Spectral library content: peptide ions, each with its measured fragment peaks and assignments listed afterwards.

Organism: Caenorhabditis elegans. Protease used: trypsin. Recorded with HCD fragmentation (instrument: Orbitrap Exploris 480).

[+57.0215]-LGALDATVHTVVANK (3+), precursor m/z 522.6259
| 120.080 | 68 |
| 129.101 | 189 | "y(1)-H2O"
| 142.121 | 31 |
| 143.117 | 733 | "a(1)"
| 143.131 | 36 |
| 147.112 | 88 | "y(1)"
| 183.111 | 59 |
| 187.143 | 1000 |
| 199.179 | 34 |
| 200.139 | 24 | "a(2)"
| 215.138 | 400 |
| 226.117 | 33 |
| 228.133 | 113 | "b(2)"
| 229.116 | 37 |
| 261.153 | 49 | "y(2)"
| 299.169 | 35 | "b(3)"
| 306.144 | 32 |
| 332.192 | 52 | "y(3)"
| 357.176 | 29 | "int. GALD"
| 431.257 | 33 | "y(4)"
| 487.225 | 55 |
| 520.295 | 56 | "y(10)²⁺"
| 568.802 | 30 | "y(11)-H2O²⁺"
| 577.806 | 102 | "y(11)²⁺"
| 600.309 | 222 |
| 622.348 | 74 |
| 631.374 | 58 | "y(6)"
| 634.348 | 53 | "y(12)²⁺"
| 669.866 | 45 | "y(13)²⁺"
| 698.381 | 85 | "y(14)²⁺"
| 704.381 | 41 |
| 715.331 | 312 |
| 768.432 | 79 | "y(7)"
| 828.417 | 566 |
| 867.494 | 30 | "y(8)"
| 968.551 | 37 | "y(9)"
| 1020.263 | 25 |
| 1135.601 | 27 | "b(11)"
| 1154.610 | 39 | "y(11)"
| 1155.596 | 26 |
Match confidence: 85%

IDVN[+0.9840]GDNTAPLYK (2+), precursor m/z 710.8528
| 129.102 | 179 | "y(1)-H2O"
| 136.075 | 173 | "imm. Y"
| 147.112 | 198 | "y(1)"
| 173.128 | 333 |
| 183.111 | 91 |
| 187.107 | 182 | "int. DV-CO"
| 193.077 | 56 |
| 201.122 | 299 | "a(2)"
| 215.101 | 104 | "int. DV"
| 215.138 | 112 |
| 229.117 | 755 | "b(2)"
| 243.132 | 55 |
| 288.079 | 60 | "int. N[+0.9840]GD"
| 310.175 | 171 | "y(2)"
| 328.186 | 54 | "b(3)"
| 387.151 | 69 | "int. DVN[+0.9840]G"
| 518.270 | 110 |
| 520.310 | 809 | "y(4)"
| 538.253 | 60 | "y(10)-H2O²⁺"
| 547.257 | 96 | "y(10)²⁺"
| 548.771 | 92 |
| 557.780 | 82 |
| 581.187 | 55 |
| 591.347 | 151 | "y(5)"
| 596.791 | 211 | "y(11)²⁺"
| 617.342 | 63 |
| 657.832 | 116 |
| 658.334 | 176 |
| 692.399 | 103 | "y(6)"
| 806.438 | 118 | "y(7)"
| 822.383 | 56 |
| 902.442 | 57 |
| 921.469 | 138 | "y(8)"
| 924.493 | 78 |
| 978.484 | 212 | "y(9)"
| 1075.507 | 73 | "y(10)-H2O"
| 1093.509 | 1000 | "y(10)"
| 1114.541 | 122 |
| 1192.584 | 140 | "y(11)"
| 1307.612 | 169 | "y(12)"
Match confidence: 99%